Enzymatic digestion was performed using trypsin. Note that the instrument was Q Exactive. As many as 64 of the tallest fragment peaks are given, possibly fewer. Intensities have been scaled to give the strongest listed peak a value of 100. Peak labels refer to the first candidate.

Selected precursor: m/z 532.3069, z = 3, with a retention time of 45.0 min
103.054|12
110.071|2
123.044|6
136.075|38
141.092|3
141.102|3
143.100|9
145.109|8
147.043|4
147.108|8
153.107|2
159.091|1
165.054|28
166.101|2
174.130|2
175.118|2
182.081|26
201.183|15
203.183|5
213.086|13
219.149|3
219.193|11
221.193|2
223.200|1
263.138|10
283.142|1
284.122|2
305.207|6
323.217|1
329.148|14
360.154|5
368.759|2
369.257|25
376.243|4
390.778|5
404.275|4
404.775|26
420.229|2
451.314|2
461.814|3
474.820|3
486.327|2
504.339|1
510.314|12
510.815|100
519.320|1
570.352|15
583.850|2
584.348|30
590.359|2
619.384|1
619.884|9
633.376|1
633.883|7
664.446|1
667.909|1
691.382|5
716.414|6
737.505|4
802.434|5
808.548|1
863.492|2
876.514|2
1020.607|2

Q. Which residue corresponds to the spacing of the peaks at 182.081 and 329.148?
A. Spacing 147.067 -> phenylalanine (F), residue mass 147.068.

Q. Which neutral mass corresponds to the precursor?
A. Subtract 1.00728 from the m/z and multiply the result by 3: 1593.899 Da.

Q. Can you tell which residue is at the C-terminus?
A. Residue: tyrosine (Y).

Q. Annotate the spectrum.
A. y1 +Y = 182.081 | y2 +F = 329.148 | b1 +[iTRAQ8plex]-K[iTRAQ8plex] = 737.505 | b1 2+ = 369.257 | b2 +A = 808.548 | b2 2+ = 404.775 | b4 2+ +PD = 510.815 | b5 2+ +F = 584.348 | b6 2+ +V = 633.883 | PD internal = 213.086 | APD internal = 284.122 | PDF internal = 360.154 | Imm-Y = 136.075

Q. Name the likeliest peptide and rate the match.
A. [iTRAQ8plex]-K[iTRAQ8plex]APDFVFY (near certain, 98%)

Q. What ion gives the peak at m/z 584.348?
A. The ion b5 2+ accounts for m/z 584.348: the first 5 residues (KAPDF), charge 2+.

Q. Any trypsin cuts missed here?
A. The enzyme failed to cut after K1, giving a count of 1.

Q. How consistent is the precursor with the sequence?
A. The theoretical m/z is 532.3078, which gives an error of -1.7 ppm.